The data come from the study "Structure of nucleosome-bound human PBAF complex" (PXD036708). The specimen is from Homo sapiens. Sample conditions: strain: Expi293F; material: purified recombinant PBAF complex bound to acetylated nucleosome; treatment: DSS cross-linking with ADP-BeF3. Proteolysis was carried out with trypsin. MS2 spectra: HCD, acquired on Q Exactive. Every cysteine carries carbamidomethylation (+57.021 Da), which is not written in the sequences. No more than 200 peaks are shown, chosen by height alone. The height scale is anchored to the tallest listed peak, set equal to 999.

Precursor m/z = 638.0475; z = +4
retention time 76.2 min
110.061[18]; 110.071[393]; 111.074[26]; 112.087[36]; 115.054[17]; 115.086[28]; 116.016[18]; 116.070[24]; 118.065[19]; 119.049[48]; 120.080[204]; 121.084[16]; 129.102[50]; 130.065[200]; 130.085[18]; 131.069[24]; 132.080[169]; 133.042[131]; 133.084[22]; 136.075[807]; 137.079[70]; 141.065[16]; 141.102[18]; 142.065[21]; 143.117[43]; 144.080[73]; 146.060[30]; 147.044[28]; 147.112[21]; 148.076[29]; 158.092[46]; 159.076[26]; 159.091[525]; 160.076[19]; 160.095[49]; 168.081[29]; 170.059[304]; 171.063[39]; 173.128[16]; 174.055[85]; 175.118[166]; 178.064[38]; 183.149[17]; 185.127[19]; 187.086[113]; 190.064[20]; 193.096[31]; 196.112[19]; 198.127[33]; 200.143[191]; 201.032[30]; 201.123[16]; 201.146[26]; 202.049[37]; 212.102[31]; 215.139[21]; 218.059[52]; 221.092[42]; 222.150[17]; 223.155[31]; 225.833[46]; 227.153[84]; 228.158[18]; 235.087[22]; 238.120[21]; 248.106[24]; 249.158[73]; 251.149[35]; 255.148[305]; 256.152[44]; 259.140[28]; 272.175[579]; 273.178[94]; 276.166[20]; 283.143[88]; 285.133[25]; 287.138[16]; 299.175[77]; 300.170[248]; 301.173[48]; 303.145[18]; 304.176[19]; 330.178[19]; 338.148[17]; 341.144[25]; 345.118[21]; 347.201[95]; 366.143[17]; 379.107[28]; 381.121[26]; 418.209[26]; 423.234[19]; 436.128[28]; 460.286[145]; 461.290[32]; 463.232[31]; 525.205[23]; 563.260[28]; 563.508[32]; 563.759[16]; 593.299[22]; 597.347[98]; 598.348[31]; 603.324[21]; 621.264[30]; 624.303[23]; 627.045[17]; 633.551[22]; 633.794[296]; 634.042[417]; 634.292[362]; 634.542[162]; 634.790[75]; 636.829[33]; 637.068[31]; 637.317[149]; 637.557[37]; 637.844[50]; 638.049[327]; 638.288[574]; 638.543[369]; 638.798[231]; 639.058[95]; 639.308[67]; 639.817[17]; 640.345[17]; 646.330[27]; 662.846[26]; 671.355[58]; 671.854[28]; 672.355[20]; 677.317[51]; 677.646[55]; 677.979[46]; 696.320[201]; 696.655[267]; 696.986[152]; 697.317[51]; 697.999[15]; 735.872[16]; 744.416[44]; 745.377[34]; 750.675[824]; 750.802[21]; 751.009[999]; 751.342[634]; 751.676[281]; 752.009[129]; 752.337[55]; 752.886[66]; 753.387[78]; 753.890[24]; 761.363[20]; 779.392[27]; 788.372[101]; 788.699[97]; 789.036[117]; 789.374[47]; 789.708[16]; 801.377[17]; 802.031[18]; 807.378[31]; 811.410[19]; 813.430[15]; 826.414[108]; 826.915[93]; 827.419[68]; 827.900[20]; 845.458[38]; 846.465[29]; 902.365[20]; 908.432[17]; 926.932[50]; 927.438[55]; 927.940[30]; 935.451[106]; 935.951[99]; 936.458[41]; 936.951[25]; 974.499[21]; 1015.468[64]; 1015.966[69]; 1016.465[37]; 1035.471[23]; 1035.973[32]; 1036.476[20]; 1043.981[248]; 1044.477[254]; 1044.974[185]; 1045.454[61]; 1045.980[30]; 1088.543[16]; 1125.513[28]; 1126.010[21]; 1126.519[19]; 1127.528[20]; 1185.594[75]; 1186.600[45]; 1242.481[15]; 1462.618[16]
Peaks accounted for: 751.009 -> y(17)^3 13C | 750.675 -> y(17)^3 | 136.075 -> Imm-Y | 751.342 -> y(17)^3 13C2 | 272.175 -> a(2) | 159.091 -> Imm-W | 634.042 -> parent-NH3^4 13C | 110.071 -> Imm-H | 634.292 -> parent-NH3^4 13C2 | 638.049 -> parent^4 | 633.794 -> parent-NH3^4 | 751.676 -> y(17)^3 13C3 | 696.655 -> y(16)^3 13C | 1044.477 -> y(16)^2 13C | 1043.981 -> y(16)^2 | 300.170 -> b(2) | 120.080 -> Imm-F | 696.320 -> y(16)^3 | 1044.974 -> y(16)^2 13C2 | 175.118 -> y(1) | 634.542 -> parent-NH3^4 13C3 | 696.986 -> y(16)^3 13C2 | 460.286 -> y(4) | 133.042 -> Imm-C(cam) | 826.414 -> y(13)^2 | 935.451 -> y(14)^2 | 788.372 -> y(18)^3 | 935.951 -> y(14)^2 13C | 597.347 -> y(5) | 347.201 -> y(3) | 273.178 -> a(2) 13C | 826.915 -> y(13)^2 13C | 753.387 -> y(12)^2 13C | 299.175 -> y(5)^2 | 1185.594 -> y(10) | 137.079 -> Imm-Y 13C | 1015.966 -> y(15)^2 13C | 827.419 -> y(13)^2 13C2 | 752.886 -> y(12)^2 | 1015.468 -> y(15)^2 | 1045.454 -> b(15)^2 | 671.355 -> y(11)^2 | 677.646 -> y(15)^3 13C | 927.438 -> y(14)-NH3^2 13C | 218.059 -> int. GC | 677.317 -> y(15)^3 | 697.317 -> y(16)^3 13C3 | 926.932 -> y(14)-NH3^2 | 160.095 -> Imm-W 13C | 301.173 -> b(2) 13C | 158.092 -> y(1)-NH3 | 677.979 -> y(15)^3 13C2 | 1186.600 -> y(10) 13C | 744.416 -> y(6) | 221.092 -> int. YG | 936.458 -> y(14)^2 13C2 | 845.458 -> y(7) | 1016.465 -> y(15)^2 13C2 | 112.087 -> Imm-R-NH3 | 251.149 -> int. HL | 461.290 -> y(4) 13C | 563.508 -> y(17)^4 13C | 1035.973 -> y(16)-NH3^2 13C | 212.102 -> int. PN | 463.232 -> b(3) | 193.096 -> int. YG-CO | 598.348 -> y(5) 13C | 223.155 -> int. HL-CO | 927.940 -> y(14)-NH3^2 13C2 | 846.465 -> y(7) 13C | 436.128 -> int. GCW[Dioxidation] | 379.107 -> int. CW[Dioxidation] | 1125.513 -> y(17)^2 | 671.854 -> y(11)^2 13C | 563.260 -> y(17)^4 | 259.140 -> y(2)-NH3 | 381.121 -> int. YGC | 111.074 -> Imm-H 13C | 662.846 -> y(11)-NH3^2 | 341.144 -> int. PNE | 936.951 -> y(14)^2 13C3 | 285.133 -> int. FH | 753.890 -> y(12)^2 13C2 | 1035.471 -> y(16)-NH3^2 | 633.551 -> parent-H2O^4 | 593.299 -> y(10)^2 | 974.499 -> y(8) | 1126.010 -> y(17)^2 13C | 672.355 -> y(11)^2 13C2 | 1036.476 -> y(16)-NH3^2 13C2 | 276.166 -> y(2) | 190.064 -> int. GC-CO | 423.234 -> y(7)^2 | 185.127 -> int. LA | 330.178 -> y(3)-NH3 | 1126.519 -> y(17)^2 13C2 | 366.143 -> int. W[Dioxidation]F | 338.148 -> int. W[Dioxidation]F-CO | 121.084 -> Imm-F 13C | 563.759 -> y(17)^4 13C2 | 1088.543 -> y(9)
Candidates:
1. WLYGCW[Dioxidation]FYRPNETFHLATR	90%
Mods: dioxidation on W6; Molecular formula: C120H161N31O30S; Error: -5.4 ppm; Explained intensity: 69%; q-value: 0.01; Species: Homo sapiens; Precursor neutral mass: 2548.161 Da; Order not fixed by the main ion series: none